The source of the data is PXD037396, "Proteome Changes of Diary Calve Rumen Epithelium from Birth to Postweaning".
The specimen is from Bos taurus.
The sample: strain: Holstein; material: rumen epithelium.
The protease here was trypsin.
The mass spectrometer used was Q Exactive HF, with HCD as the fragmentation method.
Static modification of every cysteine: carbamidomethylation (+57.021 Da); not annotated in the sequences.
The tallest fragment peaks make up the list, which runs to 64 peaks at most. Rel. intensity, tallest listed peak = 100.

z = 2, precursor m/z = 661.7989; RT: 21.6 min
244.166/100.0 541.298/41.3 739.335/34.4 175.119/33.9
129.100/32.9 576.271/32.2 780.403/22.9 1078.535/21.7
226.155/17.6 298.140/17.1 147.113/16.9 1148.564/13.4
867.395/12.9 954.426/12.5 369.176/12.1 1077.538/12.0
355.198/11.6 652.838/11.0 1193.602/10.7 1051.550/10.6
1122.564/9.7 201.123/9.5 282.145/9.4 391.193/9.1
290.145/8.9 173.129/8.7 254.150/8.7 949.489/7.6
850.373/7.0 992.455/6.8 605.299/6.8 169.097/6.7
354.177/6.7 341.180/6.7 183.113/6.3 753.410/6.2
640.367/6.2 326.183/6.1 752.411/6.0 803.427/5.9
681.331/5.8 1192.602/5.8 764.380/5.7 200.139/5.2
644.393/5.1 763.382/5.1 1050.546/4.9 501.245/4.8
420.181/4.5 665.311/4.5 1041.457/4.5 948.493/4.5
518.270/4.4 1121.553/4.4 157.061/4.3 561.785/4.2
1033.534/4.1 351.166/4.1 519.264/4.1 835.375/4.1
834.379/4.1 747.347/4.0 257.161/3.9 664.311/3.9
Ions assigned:
| m/z | ion |
|---|---|
| 175.119 | y1 |
| 254.150 | a3 |
| 282.145 | b3 |
| 290.145 | y2 |
| 341.180 | a4 |
| 351.166 | b4-H2O |
| 369.176 | b4 |
| 391.193 | y3 |
| 501.245 | y4-H2O |
| 576.271 | y5 |
| 739.335 | y6 |
| 850.373 | y7-NH3 |
| 867.395 | y7 |
| 954.426 | y8 |
| 1041.457 | y9 |
Rank 1: (-17.03)-QGLSSQYGQTDR - 99%
Mods: cyclisation to pyroglutamate on the N-terminus | Formula: C54H83N17O22 | Theoretical neutral mass: 1321.5899 Da | Mass error: -5.0 ppm | Backbone bonds with an ion: 8 of 11 | From protein: Repetin (RPTN, A0A3Q1M4I0) | Organism: Bos taurus